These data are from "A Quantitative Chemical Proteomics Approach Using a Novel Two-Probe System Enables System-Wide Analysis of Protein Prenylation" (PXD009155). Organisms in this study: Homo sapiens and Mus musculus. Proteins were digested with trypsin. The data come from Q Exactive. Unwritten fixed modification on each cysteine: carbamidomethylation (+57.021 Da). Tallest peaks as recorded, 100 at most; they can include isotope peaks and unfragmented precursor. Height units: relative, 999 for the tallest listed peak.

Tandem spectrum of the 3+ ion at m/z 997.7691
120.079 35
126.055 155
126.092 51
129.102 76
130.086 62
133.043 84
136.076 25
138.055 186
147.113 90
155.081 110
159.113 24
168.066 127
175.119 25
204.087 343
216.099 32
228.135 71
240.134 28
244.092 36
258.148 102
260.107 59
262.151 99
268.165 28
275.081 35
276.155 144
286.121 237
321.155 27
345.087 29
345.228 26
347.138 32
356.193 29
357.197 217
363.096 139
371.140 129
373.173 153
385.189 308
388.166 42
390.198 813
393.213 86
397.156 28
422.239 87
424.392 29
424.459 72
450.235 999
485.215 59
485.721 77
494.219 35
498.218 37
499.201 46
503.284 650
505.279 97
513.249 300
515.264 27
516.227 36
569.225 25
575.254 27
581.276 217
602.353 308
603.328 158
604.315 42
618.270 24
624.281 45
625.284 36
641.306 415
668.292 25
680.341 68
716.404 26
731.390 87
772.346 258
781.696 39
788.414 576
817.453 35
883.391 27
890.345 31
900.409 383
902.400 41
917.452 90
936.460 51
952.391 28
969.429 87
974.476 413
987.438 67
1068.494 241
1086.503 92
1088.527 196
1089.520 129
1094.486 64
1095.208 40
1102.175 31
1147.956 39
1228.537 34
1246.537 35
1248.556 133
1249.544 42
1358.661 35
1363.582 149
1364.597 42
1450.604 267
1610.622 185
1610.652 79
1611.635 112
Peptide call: (pyro)-QLAPGMVQQMQSVCSDCNGEGEVINEK
Probability: 99%
Share of listed intensity explained: 66%
Observed mass: 2990.285 Da
Stretches of unproven order: Q1-P4, M10-V13
Annotated peaks:
  129.102 y(1)-H2O
  130.086 y(1)-NH3
  133.043 immonium C(cam)
  147.113 y(1)
  155.081 internal PG
  216.099 internal QS
  228.135 internal VQ
  244.092 internal NE
  258.148 y(2)-H2O
  260.107 internal QM
  268.165 a(3)
  275.081 internal CN
  276.155 y(2)
  286.121 internal PGM
  345.087 internal CSD-H2O
  347.138 internal MQS
  356.193 internal VQQ
  357.197 y(6)-H2O++
  363.096 internal CSD
  373.173 y(3)-NH3
  385.189 internal PGMV
  388.166 internal QQM
  390.198 y(3)
  393.213 b(4)
  422.239 a(5)
  450.235 b(5)
  503.284 y(4)
  513.249 internal PGMVQ
  516.227 internal QQMQ
  581.276 b(6)
  602.353 y(5)
  641.306 internal PGMVQQ
  680.341 b(7)
  731.390 y(6)
  788.414 y(7)
  917.452 y(8)
  936.460 b(9)
  974.476 y(9)
  1088.527 y(10)
  1147.956 y(20)-NH3++
  1248.556 y(11)
  1363.582 y(12)
  1450.604 y(13)
  1610.652 y(14)